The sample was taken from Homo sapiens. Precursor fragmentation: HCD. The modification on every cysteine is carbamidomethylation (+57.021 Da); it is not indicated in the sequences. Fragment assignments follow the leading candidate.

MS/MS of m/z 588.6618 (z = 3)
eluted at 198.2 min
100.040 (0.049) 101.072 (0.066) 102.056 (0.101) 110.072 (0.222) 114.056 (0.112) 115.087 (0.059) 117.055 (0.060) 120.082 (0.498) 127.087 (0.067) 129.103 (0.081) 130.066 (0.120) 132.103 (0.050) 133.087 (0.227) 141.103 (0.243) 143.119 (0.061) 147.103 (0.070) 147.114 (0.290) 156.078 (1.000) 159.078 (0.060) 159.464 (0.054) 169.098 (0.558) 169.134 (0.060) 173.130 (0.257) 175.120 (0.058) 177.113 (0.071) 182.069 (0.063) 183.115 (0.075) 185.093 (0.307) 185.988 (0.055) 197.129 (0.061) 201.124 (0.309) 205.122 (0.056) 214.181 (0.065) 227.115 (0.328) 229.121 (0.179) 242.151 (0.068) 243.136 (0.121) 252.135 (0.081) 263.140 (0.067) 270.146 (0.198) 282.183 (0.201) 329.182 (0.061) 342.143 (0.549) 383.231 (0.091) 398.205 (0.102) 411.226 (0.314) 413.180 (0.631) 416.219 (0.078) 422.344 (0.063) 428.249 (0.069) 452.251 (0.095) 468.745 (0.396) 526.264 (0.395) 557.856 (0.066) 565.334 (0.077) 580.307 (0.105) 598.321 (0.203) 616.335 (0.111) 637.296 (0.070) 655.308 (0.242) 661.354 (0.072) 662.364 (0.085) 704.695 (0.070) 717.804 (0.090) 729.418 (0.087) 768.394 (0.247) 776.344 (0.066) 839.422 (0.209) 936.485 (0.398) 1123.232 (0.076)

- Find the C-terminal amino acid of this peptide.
  Histidine, H.

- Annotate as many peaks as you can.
  y1 +H 156.078, y2 +A 227.115, y3 +N(+0.98) 342.143, y4 +A 413.180, y5 +I 526.264, y6 +E 655.308, y7 +L 768.394, y9 +PA 936.485, y9^2+ 468.745, b2 +IS 201.124, b6 616.335, b7 +I 729.418, y6-18 637.296, b2-18 183.115, b3-18 270.146, b4-18 383.231, b6-18 598.321, a2 173.130, internal-PA-28 141.103, internal-PA 169.098, internal-VP-28 169.134, internal-VP 197.129, internal-IQ 242.151, internal-LE 243.136, internal-PAL 282.183, internal-SIQ 329.182, internal-PALE 411.226, internal-SSIQ 416.219, imm. Q 101.072, imm. E 102.056, imm. H 110.072

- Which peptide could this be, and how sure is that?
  {"ISSIQSIVPALEIAN(+0.98)AH": "firm, 99%"}

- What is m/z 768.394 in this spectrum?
  The peak at m/z 768.394 comes from y7, that is, the last 7 residues (LEIANAH), charge 1+.